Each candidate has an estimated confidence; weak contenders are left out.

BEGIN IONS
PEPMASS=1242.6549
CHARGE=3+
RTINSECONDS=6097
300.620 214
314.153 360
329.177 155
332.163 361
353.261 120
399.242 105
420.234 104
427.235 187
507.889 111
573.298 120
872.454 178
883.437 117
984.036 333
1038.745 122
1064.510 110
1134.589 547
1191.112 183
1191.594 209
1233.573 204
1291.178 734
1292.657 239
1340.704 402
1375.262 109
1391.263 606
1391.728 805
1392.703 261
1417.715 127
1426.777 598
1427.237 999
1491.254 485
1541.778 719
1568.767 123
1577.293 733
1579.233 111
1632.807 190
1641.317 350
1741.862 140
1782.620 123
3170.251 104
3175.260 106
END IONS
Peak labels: 1291.178 y22++; 1577.293 y28++; 1541.778 b28++; 1391.263 y24++; 1426.777 y25++; 1134.589 y19++; 1491.254 y26++; 1340.704 y23++; 332.163 b3; 314.153 b3-H2O; 1641.317 y29++; 984.036 y16++; 1632.807 y29-NH3++; 427.235 b4-H2O; 1191.112 y20++; 872.454 y7; 329.177 internal SLQ; 1741.862 b17-H2O; 573.298 b5
Peptide: LMSLQATEATVVTLGEDNLIIREEQVPMELVQR [very likely, 90%]
Modifications: none
Chemical formula: C160H273N43O54S2
Calculated mass: 3724.9379 Da
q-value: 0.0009
Organism: Homo sapiens
Neutral mass: 3724.943 Da
Residues whose order the peaks leave open: L1-S3, A6-T7, V12-T13, G15-D17, N18-V26, P27-M28, E29-R33

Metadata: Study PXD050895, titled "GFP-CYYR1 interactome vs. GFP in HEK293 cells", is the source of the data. Sample from Homo sapiens. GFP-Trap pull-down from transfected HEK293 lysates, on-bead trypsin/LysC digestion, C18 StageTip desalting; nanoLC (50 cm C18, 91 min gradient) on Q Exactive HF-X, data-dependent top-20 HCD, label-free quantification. Sample conditions: strain: HEK293; material: cell lysate; extract: GFP-Trap affinity pull-down. Enzymatic digestion was performed using trypsin. These are HCD spectra acquired on Q Exactive HF-X.